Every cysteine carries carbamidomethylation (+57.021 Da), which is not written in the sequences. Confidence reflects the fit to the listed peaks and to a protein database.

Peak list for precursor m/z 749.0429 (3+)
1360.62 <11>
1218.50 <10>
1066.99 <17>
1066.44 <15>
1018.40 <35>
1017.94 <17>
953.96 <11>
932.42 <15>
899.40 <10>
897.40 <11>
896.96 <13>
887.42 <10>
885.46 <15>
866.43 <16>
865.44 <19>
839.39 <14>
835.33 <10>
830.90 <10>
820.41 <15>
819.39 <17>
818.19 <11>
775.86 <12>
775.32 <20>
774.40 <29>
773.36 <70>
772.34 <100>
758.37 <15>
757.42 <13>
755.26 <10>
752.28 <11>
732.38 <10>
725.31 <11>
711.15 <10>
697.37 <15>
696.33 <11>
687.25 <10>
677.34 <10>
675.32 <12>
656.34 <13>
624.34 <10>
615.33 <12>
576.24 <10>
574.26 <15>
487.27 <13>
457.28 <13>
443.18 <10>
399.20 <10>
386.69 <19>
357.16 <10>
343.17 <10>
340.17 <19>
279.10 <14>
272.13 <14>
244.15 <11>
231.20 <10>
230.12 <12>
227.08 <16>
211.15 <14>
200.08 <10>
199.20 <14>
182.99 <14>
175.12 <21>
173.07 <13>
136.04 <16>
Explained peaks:
- 772.34: y7
- 1018.40: y18^2+
- 175.12: y1
- 340.17: b3
- 386.69: y7^2+
- 1066.99: y19^2+
- 885.46: y8
- 574.26: y5
- 839.39: y15^2+
- 211.15: b2
- 272.13: y2-18
- 896.96: y16^2+
- 675.32: y6
- 775.86: y14^2+
- 953.96: y17^2+
- 1360.62: b12
- 696.33: b6
- 443.18: y4-17 or y8^2+
Rank 1: LPELDQPAPEFTLPTNIGDR with a sodium ion in place of a proton (+21.982 Da); the site is not settled
Certainty: probable
Other possibilities: none in contention
Protein: thioredoxin-dependent peroxiredoxin (Tery_2703, Q111D2); Residues: 35-54; Precursor neutral mass: 2244.107 Da

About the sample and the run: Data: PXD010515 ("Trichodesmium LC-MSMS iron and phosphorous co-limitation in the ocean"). Organism(s): Trichodesmium erythraeum IMS101. Sample details: strain: IMS101. Peptides were produced with trypsin as the protease. Source instrument: Orbitrap Fusion. Fragments were measured at unit resolution, so match them within 0.5 m/z.